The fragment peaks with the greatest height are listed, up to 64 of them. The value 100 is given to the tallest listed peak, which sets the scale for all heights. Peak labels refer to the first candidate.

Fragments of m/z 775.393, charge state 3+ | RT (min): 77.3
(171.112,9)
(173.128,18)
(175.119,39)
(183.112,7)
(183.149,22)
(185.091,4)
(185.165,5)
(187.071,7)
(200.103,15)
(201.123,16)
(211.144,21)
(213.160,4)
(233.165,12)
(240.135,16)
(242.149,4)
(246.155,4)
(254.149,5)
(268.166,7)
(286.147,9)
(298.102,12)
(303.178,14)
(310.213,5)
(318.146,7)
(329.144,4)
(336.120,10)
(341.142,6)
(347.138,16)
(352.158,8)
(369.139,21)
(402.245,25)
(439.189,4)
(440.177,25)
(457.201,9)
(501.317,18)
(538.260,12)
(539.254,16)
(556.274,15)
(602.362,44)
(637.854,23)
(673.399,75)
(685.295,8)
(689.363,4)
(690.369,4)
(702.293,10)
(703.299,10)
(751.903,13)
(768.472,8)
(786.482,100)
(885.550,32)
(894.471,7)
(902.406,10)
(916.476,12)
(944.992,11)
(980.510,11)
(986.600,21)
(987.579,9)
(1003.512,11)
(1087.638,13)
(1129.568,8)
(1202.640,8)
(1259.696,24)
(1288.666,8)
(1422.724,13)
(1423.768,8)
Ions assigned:
175.119	y1 +R
246.155	y2 +A
303.178	y3 +G
402.245	y4 +V
501.317	y5 +V
602.362	y6 +T
673.399	y7 +A
786.482	y8 +L
885.550	y9 +V
986.600	y10 +T
1087.638	y11 +T
1259.696	y13 +GD
200.103	b2 +QA
457.201	b5 +DAA
556.274	b6 +V
703.299	b7 +M(+15.99)
902.406	b9 +AQ
286.147	y3-NH3
768.472	y8-H2O
298.102	b3-NH3
369.139	b4-NH3
439.189	b5-H2O
440.177	b5-NH3
538.260	b6-H2O
539.254	b6-NH3
685.295	b7-H2O
171.112	AV internal
173.128	TV-CO internal
183.112	TV-H2O internal
185.165	VL-CO internal
187.071	AD internal
201.123	TV internal
213.160	VL internal
242.149	AAV internal
318.146	AVM(+15.99) internal
329.144	ADAA internal
336.120	YGD internal
347.138	M(+15.99)AQ internal
Assignment: QADAAVM(+15.99)AQYGDTTVLATVVGAR (99%)
Modified residues: oxidation on M7; Chemical formula: C98H162N28O35S; Backbone bonds with an ion: 17 of 22; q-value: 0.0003; Measured neutral mass: 2323.157 Da; Residues the ladder does not order: Q1-A2, D3-A5, A8-Q9, G11-D12

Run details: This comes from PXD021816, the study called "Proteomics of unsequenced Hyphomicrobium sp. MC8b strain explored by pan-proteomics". Species sampled: Hyphomicrobium sp. MC8b. Experimental condition: strain: MC8b; material: cells; medium: mineral minimal medium; time: exponential phase; genome: PRJEB40967. Proteins were cut into peptides with trypsin. Mass spectrometer used: Q Exactive HF.